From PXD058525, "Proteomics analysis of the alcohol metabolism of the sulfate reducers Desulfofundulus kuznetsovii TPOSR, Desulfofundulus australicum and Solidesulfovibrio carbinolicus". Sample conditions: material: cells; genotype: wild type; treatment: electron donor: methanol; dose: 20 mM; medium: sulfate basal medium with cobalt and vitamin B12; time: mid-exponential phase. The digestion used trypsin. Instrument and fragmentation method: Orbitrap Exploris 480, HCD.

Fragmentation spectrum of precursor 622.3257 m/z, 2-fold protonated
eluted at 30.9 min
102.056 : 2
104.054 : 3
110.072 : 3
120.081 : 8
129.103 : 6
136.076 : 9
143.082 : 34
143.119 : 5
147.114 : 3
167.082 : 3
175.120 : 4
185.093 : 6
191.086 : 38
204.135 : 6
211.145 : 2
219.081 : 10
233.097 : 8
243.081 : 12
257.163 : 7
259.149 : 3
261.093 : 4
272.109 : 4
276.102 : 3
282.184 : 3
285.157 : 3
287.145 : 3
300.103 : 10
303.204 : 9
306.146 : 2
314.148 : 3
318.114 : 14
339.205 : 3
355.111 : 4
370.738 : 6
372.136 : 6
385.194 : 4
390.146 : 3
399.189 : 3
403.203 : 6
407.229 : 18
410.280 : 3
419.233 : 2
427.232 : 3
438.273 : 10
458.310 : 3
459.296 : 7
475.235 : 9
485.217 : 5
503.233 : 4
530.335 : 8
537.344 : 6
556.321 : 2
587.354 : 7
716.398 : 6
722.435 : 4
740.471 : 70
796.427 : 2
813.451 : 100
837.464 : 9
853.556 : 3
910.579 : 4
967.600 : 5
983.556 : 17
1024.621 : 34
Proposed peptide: EMGLPEELAVR
Match probability: 99%
Other candidates: none
Formula: C53H90N14O18S
Error: +7.3 ppm
Backbone bonds with an ion: 7 of 10
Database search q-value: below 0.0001
Residues whose order the peaks leave open: E1-M2, L8-V10
Explained peaks: {"a1": 102.056, "imm M": 104.054, "y1": 175.120, "a2": 233.097, "b2-H2O": 243.081, "y2-NH3": 257.163, "b2": 261.093, "b3-H2O": 300.103, "b3": 318.114, "y7++": 407.229, "y4": 458.310, "y5": 587.354, "y6": 716.398, "y7-NH3": 796.427, "y7": 813.451, "y9": 983.556}
Probably mixed in: SMGGGLPLAGVVGK (2+), giving y1 147.114, y2 204.135, b2 219.081, b3 276.102, y3 303.204, b5 390.146, y5 459.296, b6 503.233, y6 530.335, y8 740.471, y9 853.556, y10 910.579, y11 967.600, y12 1024.621